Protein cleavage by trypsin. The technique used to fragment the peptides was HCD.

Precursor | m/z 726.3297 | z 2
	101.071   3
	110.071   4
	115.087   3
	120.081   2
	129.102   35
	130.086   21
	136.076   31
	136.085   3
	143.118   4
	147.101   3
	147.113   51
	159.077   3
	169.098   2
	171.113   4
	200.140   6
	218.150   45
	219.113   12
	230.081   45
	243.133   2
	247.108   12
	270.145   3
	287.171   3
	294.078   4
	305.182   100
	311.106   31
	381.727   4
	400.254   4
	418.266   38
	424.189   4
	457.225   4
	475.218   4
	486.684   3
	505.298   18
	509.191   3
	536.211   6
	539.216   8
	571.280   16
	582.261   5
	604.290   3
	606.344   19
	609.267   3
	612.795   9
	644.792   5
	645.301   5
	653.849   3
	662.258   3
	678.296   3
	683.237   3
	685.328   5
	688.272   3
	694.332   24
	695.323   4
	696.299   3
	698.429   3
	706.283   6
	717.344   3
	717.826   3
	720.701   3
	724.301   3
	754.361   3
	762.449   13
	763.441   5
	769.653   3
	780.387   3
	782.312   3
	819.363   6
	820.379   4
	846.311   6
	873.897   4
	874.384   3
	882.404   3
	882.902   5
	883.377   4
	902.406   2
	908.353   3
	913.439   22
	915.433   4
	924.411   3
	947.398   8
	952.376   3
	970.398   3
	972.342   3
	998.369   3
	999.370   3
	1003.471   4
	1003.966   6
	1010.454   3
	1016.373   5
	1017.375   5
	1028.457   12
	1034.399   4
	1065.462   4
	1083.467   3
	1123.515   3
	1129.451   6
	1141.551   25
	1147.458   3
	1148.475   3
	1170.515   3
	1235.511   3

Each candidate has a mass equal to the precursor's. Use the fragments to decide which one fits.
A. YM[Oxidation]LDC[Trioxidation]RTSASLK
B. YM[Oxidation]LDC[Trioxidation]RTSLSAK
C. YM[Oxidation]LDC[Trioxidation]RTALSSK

Answer: B

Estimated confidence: high
Peak annotations:
m/z 129.102: y1-H2O
m/z 130.086: y1-NH3
m/z 136.076: Y immonium
m/z 147.113: y1
m/z 159.077: int(SA)
m/z 200.140: y2-H2O
m/z 218.150: y2
m/z 247.108: b2-CH4SO
m/z 287.171: y3-H2O
m/z 305.182: y3
m/z 311.106: b2
m/z 381.727: y7 2+
m/z 400.254: y4-H2O
m/z 418.266: y4
m/z 424.189: b3
m/z 457.225: y8 2+
m/z 475.218: b4-CH4SO
m/z 505.298: y5
m/z 509.191: b8-NH3 2+
m/z 536.211: int(LDC[Trioxidation]R)
m/z 539.216: b4
m/z 571.280: y10 2+
m/z 606.344: y6
m/z 612.795: y11-CH4SO 2+
m/z 644.792: y11 2+
m/z 694.332: p-CH4SO 2+
m/z 762.449: y7
m/z 782.312: b6-CH4SO
m/z 846.311: b6
m/z 913.439: y8
m/z 970.398: b8-CH4SO
m/z 1010.454: y9-H2O
m/z 1016.373: b8-H2O
m/z 1017.375: b8-H2O isotope
m/z 1028.457: y9
m/z 1034.399: b8
m/z 1141.551: y10
m/z 1170.515: b10-CH4SO